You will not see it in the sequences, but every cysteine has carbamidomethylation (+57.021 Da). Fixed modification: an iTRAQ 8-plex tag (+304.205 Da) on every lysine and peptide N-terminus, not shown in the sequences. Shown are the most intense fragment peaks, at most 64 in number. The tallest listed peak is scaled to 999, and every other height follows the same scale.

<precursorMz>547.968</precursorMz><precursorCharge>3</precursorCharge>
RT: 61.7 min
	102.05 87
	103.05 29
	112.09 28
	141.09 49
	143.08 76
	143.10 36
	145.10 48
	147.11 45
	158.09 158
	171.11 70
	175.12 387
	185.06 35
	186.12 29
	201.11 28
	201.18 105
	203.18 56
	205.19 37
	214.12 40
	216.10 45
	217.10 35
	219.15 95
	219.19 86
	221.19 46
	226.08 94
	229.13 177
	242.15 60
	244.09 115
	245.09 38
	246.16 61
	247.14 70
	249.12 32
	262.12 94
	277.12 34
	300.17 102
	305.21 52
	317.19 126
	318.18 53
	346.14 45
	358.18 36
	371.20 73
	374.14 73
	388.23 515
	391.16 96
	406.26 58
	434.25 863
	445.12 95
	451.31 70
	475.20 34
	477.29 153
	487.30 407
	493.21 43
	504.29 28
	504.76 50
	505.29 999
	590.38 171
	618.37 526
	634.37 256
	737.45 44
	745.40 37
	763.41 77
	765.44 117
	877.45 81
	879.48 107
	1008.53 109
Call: EALFNEFVAAAR, firm
Elemental formula: C68[13C]7H116N19[15N]O21
Cleavages seen: 11 of 11
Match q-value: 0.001
From protein: Transcription elongation regulator 1 (Tcerg1, A0ABK0LU61)
Observed mass: 1640.882 Da
Residues whose order the peaks leave open: none
Peak identities:
	102.05 87 (Imm-E)
	103.05 29 (unknown)
	112.09 28 (Imm-R-NH3)
	141.09 49 (unknown)
	143.08 76 (AA internal)
	143.10 36 (unknown)
	145.10 48 (unknown)
	147.11 45 (unknown)
	158.09 158 (y1-NH3)
	171.11 70 (VA internal)
	175.12 387 (y1)
	185.06 35 (unknown)
	186.12 29 (unknown)
	201.11 28 (unknown)
	201.18 105 (unknown)
	203.18 56 (unknown)
	205.19 37 (unknown)
	214.12 40 (AAA internal)
	216.10 45 (NE-CO internal)
	217.10 35 (unknown)
	219.15 95 (FV-CO internal)
	219.19 86 (unknown)
	221.19 46 (unknown)
	226.08 94 (NE-H2O internal)
	229.13 177 (y2-NH3)
	242.15 60 (VAA internal)
	244.09 115 (NE internal)
	245.09 38 (NE internal M+1)
	246.16 61 (y2)
	247.14 70 (FV internal)
	249.12 32 (EF-CO internal)
	262.12 94 (FN internal)
	277.12 34 (EF internal)
	300.17 102 (y3-NH3)
	305.21 52 (whole tag)
	317.19 126 (y3)
	318.18 53 (FVA internal)
	346.14 45 (unknown)
	358.18 36 (unknown)
	371.20 73 (y4-NH3)
	374.14 73 (unknown)
	388.23 515 (y4)
	391.16 96 (FNE internal)
	406.26 58 (a1)
	434.25 863 (b1)
	445.12 95 (unknown)
	451.31 70 (unknown)
	475.20 34 (unknown)
	477.29 153 (a2)
	487.30 407 (y5)
	493.21 43 (unknown)
	504.29 28 (unknown)
	504.76 50 (unknown)
	505.29 999 (b2)
	590.38 171 (a3)
	618.37 526 (b3)
	634.37 256 (y6)
	737.45 44 (a4)
	745.40 37 (y7-H2O)
	763.41 77 (y7)
	765.44 117 (b4)
	877.45 81 (y8)
	879.48 107 (b5)
	1008.53 109 (b6)

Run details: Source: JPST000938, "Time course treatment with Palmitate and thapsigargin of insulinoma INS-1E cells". Organism of origin: Rattus rattus. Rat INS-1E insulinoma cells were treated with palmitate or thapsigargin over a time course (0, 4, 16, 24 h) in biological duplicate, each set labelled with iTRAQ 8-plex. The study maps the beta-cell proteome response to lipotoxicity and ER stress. Cleavage enzyme: trypsin. The spectra come from LTQ Orbitrap Velos, and fragmentation was by HCD.